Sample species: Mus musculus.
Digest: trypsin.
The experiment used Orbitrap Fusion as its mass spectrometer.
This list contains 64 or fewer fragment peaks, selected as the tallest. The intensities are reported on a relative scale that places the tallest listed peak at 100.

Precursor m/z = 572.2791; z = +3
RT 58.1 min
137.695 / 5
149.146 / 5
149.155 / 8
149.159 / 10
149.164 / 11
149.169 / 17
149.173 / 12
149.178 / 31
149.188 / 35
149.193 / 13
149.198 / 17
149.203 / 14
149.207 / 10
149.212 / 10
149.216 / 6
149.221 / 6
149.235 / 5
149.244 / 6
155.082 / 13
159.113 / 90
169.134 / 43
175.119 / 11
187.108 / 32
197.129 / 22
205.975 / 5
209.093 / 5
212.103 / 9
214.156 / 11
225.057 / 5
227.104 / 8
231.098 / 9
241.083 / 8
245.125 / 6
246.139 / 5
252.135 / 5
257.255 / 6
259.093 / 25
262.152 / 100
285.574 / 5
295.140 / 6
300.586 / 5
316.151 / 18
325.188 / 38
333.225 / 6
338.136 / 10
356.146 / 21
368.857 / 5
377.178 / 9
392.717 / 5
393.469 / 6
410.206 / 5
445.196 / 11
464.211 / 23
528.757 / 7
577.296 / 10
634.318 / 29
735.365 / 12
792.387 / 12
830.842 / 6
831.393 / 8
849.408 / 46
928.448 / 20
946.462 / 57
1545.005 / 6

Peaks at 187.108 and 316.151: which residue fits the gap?
Here the gap is 129.043, a match for glutamate (E) with its residue mass of 129.043.

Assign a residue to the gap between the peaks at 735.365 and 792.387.
The residue matching the gap of 57.022 is glycine (G), residue mass 57.021.

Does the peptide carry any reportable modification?
No, none.

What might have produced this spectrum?
SVEEPVQPGGTGLSDSR (confidence 99%)

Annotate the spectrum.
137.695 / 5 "n/a"
149.146 / 5 "n/a"
149.155 / 8 "n/a"
149.159 / 10 "n/a"
149.164 / 11 "n/a"
149.169 / 17 "n/a"
149.173 / 12 "n/a"
149.178 / 31 "n/a"
149.188 / 35 "n/a"
149.193 / 13 "n/a"
149.198 / 17 "n/a"
149.203 / 14 "n/a"
149.207 / 10 "n/a"
149.212 / 10 "n/a"
149.216 / 6 "n/a"
149.221 / 6 "n/a"
149.235 / 5 "n/a"
149.244 / 6 "n/a"
155.082 / 13 "int(PG)"
159.113 / 90 "a2"
169.134 / 43 "int(PV-CO)"
175.119 / 11 "y1"
187.108 / 32 "b2"
197.129 / 22 "int(PV)"
205.975 / 5 "n/a"
209.093 / 5 "int(EP-H2O)"
212.103 / 9 "int(PGG)"
214.156 / 11 "n/a"
225.057 / 5 "n/a"
227.104 / 8 "int(EP)"
231.098 / 9 "int(EE-CO)"
241.083 / 8 "int(EE-H2O)"
245.125 / 6 "y2-NH3"
246.139 / 5 "n/a"
252.135 / 5 "n/a"
257.255 / 6 "n/a"
259.093 / 25 "int(EE)"
262.152 / 100 "y2"
285.574 / 5 "n/a"
295.140 / 6 "n/a"
300.586 / 5 "n/a"
316.151 / 18 "b3"
325.188 / 38 "int(PVQ)"
333.225 / 6 "n/a"
338.136 / 10 "int(EEP-H2O)"
356.146 / 21 "int(EEP)"
368.857 / 5 "n/a"
377.178 / 9 "y3"
392.717 / 5 "n/a"
393.469 / 6 "n/a"
410.206 / 5 "n/a"
445.196 / 11 "b4"
464.211 / 23 "y4"
528.757 / 7 "y11-H2O(2+)"
577.296 / 10 "y5"
634.318 / 29 "y6"
735.365 / 12 "y7"
792.387 / 12 "y8"
830.842 / 6 "n/a"
831.393 / 8 "y9-H2O"
849.408 / 46 "y9"
928.448 / 20 "y10-H2O"
946.462 / 57 "y10"
1545.005 / 6 "n/a"

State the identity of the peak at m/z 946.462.
The m/z 946.462 peak is y10, meaning the last 10 residues (PGGTGLSDSR), charge 1+.